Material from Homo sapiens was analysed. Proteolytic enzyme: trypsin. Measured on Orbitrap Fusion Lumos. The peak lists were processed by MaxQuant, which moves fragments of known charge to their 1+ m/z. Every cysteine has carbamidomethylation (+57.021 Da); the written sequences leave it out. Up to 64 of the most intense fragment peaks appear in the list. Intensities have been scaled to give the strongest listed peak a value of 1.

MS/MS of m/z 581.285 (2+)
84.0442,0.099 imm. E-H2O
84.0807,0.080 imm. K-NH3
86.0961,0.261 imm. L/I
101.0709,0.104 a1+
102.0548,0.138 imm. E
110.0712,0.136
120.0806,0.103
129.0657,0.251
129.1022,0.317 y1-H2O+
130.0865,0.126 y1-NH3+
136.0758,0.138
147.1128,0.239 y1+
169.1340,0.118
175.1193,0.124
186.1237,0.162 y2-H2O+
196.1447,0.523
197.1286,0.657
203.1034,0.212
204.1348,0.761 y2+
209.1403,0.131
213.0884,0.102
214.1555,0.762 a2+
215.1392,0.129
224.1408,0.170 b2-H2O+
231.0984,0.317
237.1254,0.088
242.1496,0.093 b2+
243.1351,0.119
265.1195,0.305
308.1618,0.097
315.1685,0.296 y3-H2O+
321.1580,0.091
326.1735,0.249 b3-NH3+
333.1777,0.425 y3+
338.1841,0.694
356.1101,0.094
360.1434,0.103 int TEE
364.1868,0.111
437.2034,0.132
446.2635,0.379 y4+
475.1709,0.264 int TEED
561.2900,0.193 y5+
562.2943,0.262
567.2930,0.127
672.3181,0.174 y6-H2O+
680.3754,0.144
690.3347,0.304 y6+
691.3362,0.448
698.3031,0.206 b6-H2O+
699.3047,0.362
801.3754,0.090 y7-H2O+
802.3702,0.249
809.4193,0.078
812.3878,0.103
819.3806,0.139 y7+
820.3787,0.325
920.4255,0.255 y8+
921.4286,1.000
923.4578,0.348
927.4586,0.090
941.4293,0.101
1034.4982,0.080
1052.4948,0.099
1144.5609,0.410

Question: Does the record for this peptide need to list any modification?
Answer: No, none to report.

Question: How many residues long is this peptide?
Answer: The peptide has 10 residues.

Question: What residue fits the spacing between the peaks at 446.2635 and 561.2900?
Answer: Gap 115.0265: aspartate (D), residue mass 115.0269.

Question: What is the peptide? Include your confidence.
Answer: QITEEDLEGK, 99%